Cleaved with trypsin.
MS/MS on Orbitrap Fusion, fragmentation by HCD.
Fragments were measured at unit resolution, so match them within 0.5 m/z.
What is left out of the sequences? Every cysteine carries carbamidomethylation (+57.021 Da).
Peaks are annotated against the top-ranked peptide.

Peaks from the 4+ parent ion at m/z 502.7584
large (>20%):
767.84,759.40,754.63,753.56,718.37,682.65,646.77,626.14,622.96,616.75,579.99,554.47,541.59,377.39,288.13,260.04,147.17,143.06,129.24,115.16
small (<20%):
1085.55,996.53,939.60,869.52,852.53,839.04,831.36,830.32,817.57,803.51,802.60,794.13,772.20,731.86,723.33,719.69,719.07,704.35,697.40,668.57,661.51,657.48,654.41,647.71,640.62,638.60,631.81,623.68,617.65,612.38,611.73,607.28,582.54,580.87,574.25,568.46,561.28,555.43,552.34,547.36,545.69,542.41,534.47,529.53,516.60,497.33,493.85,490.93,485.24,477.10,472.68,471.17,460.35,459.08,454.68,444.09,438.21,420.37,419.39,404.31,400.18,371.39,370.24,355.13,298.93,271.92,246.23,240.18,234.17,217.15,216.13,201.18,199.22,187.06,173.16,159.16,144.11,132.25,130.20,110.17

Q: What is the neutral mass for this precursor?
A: 2007.004 Da [(m/z − 1.00728) × 4].

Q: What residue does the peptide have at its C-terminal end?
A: The residue is lysine (K).

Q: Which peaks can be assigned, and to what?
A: {"y17 3+": 622.96, "y18 3+": 646.77, "y11 2+": 554.47, "y7 2+": 377.39, "a2": 115.16, "b2": 143.06, "y1-H2O": 129.24, "y1": 147.17, "y7 or b14 2+": 753.56, "y4": 404.31, "y2": 234.17, "y8": 852.53, "y9": 939.60, "imm. H": 110.17}

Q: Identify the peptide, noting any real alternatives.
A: AAEDNERDPASVHLVAVSK
Reliability: 0.99